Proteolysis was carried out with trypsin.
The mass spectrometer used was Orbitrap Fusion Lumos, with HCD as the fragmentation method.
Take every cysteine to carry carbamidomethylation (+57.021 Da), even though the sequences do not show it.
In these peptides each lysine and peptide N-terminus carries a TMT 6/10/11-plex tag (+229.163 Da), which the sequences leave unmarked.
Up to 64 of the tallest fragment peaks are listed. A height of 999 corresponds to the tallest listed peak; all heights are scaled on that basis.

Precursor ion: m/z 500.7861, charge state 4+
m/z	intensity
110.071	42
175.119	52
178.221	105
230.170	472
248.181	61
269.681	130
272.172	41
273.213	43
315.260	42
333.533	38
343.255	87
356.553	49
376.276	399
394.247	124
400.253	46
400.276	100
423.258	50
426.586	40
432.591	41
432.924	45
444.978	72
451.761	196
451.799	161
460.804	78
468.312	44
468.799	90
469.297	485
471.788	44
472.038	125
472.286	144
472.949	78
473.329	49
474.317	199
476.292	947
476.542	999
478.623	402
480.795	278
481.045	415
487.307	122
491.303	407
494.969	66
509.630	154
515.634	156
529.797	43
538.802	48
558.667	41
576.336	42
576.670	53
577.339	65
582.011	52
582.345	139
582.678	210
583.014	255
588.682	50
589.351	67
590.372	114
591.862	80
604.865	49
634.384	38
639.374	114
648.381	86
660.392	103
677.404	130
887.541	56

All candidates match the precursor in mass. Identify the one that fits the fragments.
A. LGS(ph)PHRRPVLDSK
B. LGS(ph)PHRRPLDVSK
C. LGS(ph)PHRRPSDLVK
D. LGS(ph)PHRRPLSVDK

D - LGS(ph)PHRRPLSVDK. Totals of matched b and y ions: 5 for A, 6 for B, 5 for C and 8 for D.

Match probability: 0.98
Annotated peaks:
m/z 376.276: y1
m/z 491.303: y2
m/z 590.372: y3
m/z 677.404: y4
m/z 887.541: y6
m/z 478.623: y10 3+
m/z 343.255: b1
m/z 400.276: b2
m/z 591.862: y8-NH3 2+
m/z 660.392: y9-NH3 2+
m/z 469.297: b3-H3PO4
m/z 315.260: a1
m/z 476.292: p-H3PO4 4+
m/z 110.071: Imm-H
m/z 230.170: tag ion
m/z 476.542: p-H3PO4 4+ 13C